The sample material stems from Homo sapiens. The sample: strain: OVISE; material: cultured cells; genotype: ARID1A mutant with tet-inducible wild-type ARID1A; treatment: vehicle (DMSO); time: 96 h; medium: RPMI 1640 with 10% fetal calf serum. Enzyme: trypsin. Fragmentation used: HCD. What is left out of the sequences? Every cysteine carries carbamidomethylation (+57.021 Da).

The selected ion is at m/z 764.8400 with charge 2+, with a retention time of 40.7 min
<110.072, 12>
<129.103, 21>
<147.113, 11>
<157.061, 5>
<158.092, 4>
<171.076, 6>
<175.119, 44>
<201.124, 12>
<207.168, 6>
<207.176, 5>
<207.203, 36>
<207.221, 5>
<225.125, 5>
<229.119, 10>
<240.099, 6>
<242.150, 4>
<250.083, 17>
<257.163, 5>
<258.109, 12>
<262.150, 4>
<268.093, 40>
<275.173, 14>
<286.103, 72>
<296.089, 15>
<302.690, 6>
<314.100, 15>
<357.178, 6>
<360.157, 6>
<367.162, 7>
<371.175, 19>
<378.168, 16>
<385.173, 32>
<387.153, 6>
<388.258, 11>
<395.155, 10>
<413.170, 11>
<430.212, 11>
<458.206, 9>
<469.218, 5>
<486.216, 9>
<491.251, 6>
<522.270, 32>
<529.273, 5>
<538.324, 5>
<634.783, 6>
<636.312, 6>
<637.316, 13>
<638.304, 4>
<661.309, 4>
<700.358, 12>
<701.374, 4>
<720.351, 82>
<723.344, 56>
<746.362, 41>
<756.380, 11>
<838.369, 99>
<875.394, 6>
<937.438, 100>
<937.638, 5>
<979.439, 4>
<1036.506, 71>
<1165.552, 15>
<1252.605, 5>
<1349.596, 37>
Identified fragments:
- y1 +R, 175.119
- y2 +S, 262.150
- y4 +PY, 522.270
- y5 +N, 636.312
- y6 +S, 723.344
- y7 +D, 838.369
- y8 +V, 937.438
- y8²⁺, 469.218
- y9 +V, 1036.506
- y10 +E, 1165.552
- y1-NH3, 158.092
- y12-H2O²⁺, 661.309
Putative IDs:
* (ac)-M(ox)SSEVVDSNPYSR - 90%
Modified residues: acetylation on the N-terminus and oxidation on M1 | Elemental formula: C62H97N17O26S | Intensity explained: 37% | Measured neutral mass: 1527.665 Da | Order not shown by the fragments: M1-S3, P10-Y11